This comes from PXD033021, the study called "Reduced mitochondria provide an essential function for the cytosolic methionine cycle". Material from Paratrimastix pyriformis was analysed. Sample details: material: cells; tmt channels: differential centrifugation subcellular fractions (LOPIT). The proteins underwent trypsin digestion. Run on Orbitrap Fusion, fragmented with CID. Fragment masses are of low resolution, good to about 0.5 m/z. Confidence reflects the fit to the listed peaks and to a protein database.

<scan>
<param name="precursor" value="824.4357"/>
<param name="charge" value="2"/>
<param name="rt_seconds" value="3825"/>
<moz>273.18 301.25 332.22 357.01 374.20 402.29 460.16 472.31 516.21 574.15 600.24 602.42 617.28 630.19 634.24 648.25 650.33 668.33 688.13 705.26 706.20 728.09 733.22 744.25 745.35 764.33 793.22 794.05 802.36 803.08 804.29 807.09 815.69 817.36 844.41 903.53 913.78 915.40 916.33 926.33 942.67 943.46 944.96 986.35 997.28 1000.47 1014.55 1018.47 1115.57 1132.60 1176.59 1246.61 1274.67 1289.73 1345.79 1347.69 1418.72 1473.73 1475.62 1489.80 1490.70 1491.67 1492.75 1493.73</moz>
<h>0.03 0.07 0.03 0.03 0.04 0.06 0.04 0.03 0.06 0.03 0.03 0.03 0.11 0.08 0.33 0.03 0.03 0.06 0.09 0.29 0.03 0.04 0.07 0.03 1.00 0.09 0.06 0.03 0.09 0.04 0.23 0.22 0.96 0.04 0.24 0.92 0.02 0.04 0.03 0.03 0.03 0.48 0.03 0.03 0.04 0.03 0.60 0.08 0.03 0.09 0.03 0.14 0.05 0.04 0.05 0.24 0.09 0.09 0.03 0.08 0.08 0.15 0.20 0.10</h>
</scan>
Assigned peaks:
273.18 a1
301.25 b1
402.29 b2
516.21 b3
602.42 a4
617.28 y5-NH3
630.19 b4
634.24 y5
705.26 y6
706.20 y6 13C
745.35 b5
804.29 y7
815.69 prec-H2O^2
844.41 b6
903.53 y8
943.46 b7
1000.47 y9-H2O
1014.55 b8
1018.47 y9
1115.57 y10-NH3
1132.60 y10
1246.61 y11
1274.67 b10
1345.79 b11
1347.69 y12
1473.73 b12
Candidate peptides:
#1 [+229.1629]-ATNNDVVAPYAQR (0.99)
Modified residues: a TMT 6/10/11-plex tag on the N-terminus
Precursor error: -0.7 ppm
Backbone bonds with an ion: 11 of 12
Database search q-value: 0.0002
From protein: Glutamate dehydrogenase (PAPYR_6291, A0ABQ8UHX7)
Protein's organism: Paratrimastix pyriformis
Precursor neutral mass: 1646.857 Da
Order not fixed by the main ion series: P9-Y10